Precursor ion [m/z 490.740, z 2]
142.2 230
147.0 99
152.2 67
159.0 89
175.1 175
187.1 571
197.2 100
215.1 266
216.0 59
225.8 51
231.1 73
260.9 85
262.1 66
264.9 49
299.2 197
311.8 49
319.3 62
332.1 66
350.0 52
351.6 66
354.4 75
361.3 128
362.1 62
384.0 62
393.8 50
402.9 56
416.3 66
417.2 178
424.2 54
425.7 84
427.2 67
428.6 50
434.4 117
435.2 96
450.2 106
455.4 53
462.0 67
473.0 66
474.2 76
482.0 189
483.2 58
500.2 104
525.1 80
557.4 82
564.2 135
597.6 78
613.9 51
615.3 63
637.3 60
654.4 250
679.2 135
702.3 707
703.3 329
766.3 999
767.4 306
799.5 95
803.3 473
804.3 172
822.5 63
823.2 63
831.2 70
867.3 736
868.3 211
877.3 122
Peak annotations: 175.1 (y1) | 417.2 (y3) | 679.2 (y5) | 766.3 (y6) | 867.3 (y7) | 434.4 (y7^2) | 215.1 (b2) | 197.2 (b2-18) | 187.1 (a2) | 564.2 (y4 or b5) | 482.0 (precursor-18^2) | 767.4 (y6 isotope) | 868.3 (y7 isotope)
Proposed peptide: ITSDM[Oxidation]IER - confident, 99%
Modifications: oxidation on M5 | Chemical formula: C39H69N11O16S | Bond coverage: 5 of 7 | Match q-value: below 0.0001 | From protein: Ankyrin repeat protein (HMPREF0389_00725, D6GPV2) | Protein's organism: Filifactor alocis | Neutral mass: 979.465 Da | Residues whose order the peaks leave open: D4-M5, I6-E7

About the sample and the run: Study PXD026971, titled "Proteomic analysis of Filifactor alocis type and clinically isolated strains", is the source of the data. The specimen is from Filifactor alocis. The proteins had been digested by trypsin. Instrument = Orbitrap Fusion; fragmentation = HCD. Fragment m/z values are accurate only to about 0.5.